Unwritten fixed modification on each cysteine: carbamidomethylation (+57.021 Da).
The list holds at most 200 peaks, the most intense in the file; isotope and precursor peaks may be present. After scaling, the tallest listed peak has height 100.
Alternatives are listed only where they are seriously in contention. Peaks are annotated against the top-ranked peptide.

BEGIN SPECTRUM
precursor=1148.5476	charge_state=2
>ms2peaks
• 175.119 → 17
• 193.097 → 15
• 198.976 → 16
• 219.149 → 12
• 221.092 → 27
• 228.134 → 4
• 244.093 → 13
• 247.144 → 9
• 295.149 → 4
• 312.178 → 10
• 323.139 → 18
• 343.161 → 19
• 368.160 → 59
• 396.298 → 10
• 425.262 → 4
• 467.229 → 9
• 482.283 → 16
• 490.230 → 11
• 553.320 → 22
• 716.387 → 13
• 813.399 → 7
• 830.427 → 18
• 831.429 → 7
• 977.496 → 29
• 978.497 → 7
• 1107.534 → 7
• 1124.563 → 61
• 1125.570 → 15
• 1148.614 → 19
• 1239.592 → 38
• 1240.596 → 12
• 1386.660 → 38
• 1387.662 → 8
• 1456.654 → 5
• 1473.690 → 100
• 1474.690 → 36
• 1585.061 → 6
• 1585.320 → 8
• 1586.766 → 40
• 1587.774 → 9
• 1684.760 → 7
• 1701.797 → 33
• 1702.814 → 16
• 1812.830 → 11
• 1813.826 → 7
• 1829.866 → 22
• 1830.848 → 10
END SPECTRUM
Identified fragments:
* 175.119 = y1 +R
* 312.178 = y2 +H
* 425.262 = y3 +L
* 482.283 = y4 +G
* 553.320 = y5 +A
* 716.387 = y6 +Y
* 830.427 = y7 +N
* 977.496 = y8 +F
* 1124.563 = y9 +F
* 1239.592 = y10 +D
* 1386.660 = y11 +F
* 1473.690 = y12 +S
* 1586.766 = y13 +I
* 1701.797 = y14 +D
* 1829.866 = y15 +Q
* 221.092 = b2 +GY
* 368.160 = b3 +F
* 467.229 = b4 +V
* 295.149 = y2-NH3
* 813.399 = y7-NH3
* 1107.534 = y9-NH3
* 1456.654 = y12-NH3
* 1812.830 = y15-NH3
* 193.097 = a2
* 219.149 = int. FV-CO
* 228.134 = int. VQ
* 244.093 = int. QD
* 247.144 = int. FV
* 343.161 = int. VQD
* 490.230 = int. FVQD
* 831.429 = y7 iso1
* 978.497 = y8 iso1
* 1125.570 = y9 iso1
* 1240.596 = y10 iso1
* 1387.662 = y11 iso1
* 1474.690 = y12 iso1
* 1587.774 = y13 iso1
* 1702.814 = y14 iso1
* 1813.826 = y15-NH3 iso1
Possible sequences:
- GYFVQDISFDFFNYAGLHR 0.99
Modifications: none | Formula: C110H146N26O29 | Calculated mass: 2295.0749 Da | Precursor mass error: +2.5 ppm | Share of listed intensity explained: 89% | Cleavages seen: 17 of 18 | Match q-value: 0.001 | Species: Rattus norvegicus | Neutral mass: 2295.081 Da | Residues whose order the peaks leave open: G1-Y2

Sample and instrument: Sample from Rattus norvegicus. Conditions of this sample: method: nanoLC-MS/MS, data-dependent acquisition, label-free. The digesting enzyme was trypsin.